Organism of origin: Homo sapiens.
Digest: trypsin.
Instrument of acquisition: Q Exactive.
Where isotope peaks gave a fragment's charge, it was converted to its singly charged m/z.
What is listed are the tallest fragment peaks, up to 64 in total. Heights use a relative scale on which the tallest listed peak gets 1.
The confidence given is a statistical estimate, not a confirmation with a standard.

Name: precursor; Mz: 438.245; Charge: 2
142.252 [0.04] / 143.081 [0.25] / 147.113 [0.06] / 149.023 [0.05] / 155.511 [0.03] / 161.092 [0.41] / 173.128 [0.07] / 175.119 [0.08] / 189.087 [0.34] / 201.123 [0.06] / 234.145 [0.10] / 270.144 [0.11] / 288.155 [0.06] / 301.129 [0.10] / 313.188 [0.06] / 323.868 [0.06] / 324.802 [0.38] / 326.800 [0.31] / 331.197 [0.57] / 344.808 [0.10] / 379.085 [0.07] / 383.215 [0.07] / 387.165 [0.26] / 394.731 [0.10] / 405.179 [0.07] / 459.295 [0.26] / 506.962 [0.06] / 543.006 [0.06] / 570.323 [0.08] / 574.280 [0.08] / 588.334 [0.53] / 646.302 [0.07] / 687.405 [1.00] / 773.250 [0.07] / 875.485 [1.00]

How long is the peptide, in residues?
Residues: 8.

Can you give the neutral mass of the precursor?
Evaluating 2 × (m/z − 1.00728) gives 874.475 Da.

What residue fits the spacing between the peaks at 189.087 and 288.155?
The peaks are 99.068 apart, matching valine (V) with residue mass 99.068.

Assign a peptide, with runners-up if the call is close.
1. STVEKPSK (confident, 99%)

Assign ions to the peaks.
y1 = 147.113; a2 = 161.092; internal TV-CO = 173.128; b2 = 189.087; internal TV = 201.123; y2 = 234.145; b3-H2O = 270.144; b3 = 288.155; y3-H2O = 313.188; y3 = 331.197; y7^2+ = 394.731; y4 = 459.295; y5-H2O = 570.323; y5 = 588.334; y6 = 687.405; parent = 875.485